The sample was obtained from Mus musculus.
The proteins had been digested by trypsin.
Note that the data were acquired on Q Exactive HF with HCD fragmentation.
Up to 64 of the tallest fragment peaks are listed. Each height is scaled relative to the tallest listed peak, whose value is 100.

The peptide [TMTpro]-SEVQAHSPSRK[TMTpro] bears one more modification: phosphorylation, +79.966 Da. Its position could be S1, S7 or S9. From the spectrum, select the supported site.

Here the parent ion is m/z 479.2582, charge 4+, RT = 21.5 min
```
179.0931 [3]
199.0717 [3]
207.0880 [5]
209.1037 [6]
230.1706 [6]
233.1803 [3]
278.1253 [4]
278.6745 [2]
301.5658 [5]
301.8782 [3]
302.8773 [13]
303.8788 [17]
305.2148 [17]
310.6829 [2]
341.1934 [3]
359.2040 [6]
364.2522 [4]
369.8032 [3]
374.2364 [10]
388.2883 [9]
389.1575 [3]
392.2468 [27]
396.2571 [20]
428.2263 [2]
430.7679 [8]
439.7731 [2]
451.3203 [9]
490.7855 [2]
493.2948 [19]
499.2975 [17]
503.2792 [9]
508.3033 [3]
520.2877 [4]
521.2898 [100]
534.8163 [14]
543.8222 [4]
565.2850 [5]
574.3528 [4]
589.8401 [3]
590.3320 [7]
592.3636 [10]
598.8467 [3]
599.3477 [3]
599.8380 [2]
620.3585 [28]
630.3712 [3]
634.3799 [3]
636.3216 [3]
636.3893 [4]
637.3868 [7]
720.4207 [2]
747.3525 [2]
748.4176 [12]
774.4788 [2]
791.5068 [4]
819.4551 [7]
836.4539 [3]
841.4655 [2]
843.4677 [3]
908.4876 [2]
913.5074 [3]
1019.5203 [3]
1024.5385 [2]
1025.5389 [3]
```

S7 is the site: [TMTpro]-SEVQAHS[Phospho]PSRK[TMTpro]. The observation of y4 2+ at 396.2571 and y4 at 791.5068 is consistent with S7 and inconsistent with S9. The modification must be on S7, not on S1, to fit b1 at 392.2468, b2 at 521.2898 and b3 at 620.3585.

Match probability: 99%
Ions assigned:
521.29	b2
620.36	b3
392.25	b1
396.26	y4 2+
493.29	a2
499.30	y6-H3PO4 2+
305.21	intact tag
534.82	y7-H3PO4 2+
748.42	b4
592.36	a3
451.32	y1
503.28	b2-H2O
430.77	y5-H3PO4 2+
819.46	b5
209.10	int AH
364.25	a1
791.51	y4
599.35	y8-H3PO4 2+ M+1
598.85	y8-H3PO4 2+
341.19	int PSR
1025.54	b7-H3PO4
774.48	y4-NH3
720.42	a4